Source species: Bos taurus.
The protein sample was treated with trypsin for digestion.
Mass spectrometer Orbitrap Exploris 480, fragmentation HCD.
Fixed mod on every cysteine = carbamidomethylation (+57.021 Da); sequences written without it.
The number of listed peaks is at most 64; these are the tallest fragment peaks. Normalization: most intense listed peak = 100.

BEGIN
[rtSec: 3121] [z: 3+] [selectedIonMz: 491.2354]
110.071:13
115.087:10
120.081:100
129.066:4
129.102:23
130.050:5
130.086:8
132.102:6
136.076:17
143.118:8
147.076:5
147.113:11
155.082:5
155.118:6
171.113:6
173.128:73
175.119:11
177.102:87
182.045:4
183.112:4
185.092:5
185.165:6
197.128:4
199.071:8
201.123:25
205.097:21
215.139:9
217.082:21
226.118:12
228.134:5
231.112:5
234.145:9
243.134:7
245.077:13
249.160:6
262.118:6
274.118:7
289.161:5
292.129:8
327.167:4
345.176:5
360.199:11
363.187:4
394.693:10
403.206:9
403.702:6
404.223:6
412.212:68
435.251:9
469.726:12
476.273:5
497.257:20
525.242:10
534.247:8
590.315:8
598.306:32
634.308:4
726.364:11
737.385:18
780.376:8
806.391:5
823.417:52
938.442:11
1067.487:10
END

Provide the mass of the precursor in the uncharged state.
By the relation M = (m/z − 1.00728) × 3, M is 1470.684 Da.

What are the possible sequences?
- GFSLEDPQTHANR, probability 99%

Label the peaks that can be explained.
imm(H) = 110.071 | imm(F) = 120.081 | SL-CO internal = 173.128 | y1+ = 175.119 | a2+ = 177.102 | SL-H2O internal = 183.112 | SL internal = 201.123 | b2+ = 205.097 | LE-CO internal = 215.139 | ED-CO internal = 217.082 | PQ internal = 226.118 | LE internal = 243.134 | ED internal = 245.077 | b3-H2O+ = 274.118 | y2+ = 289.161 | b3+ = 292.129 | PQT internal = 327.167 | y3+ = 360.199 | y7-H2O++ = 403.206 | y7-NH3++ = 403.702 | y7++ = 412.212 | y8++ = 469.726 | y4+ = 497.257 | y9-H2O++ = 525.242 | y5+ = 598.306 | y11++ = 634.308 | y6+ = 726.364 | y7-NH3+ = 806.391 | y7+ = 823.417 | y8+ = 938.442 | y9+ = 1067.487

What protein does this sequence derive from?
Heat shock protein HSP 90-alpha (HSP90AA1, Q76LV2), residues 676 to 688.

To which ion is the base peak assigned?
The ion at m/z 120.081 is imm(F), corresponding to the immonium ion of phenylalanine.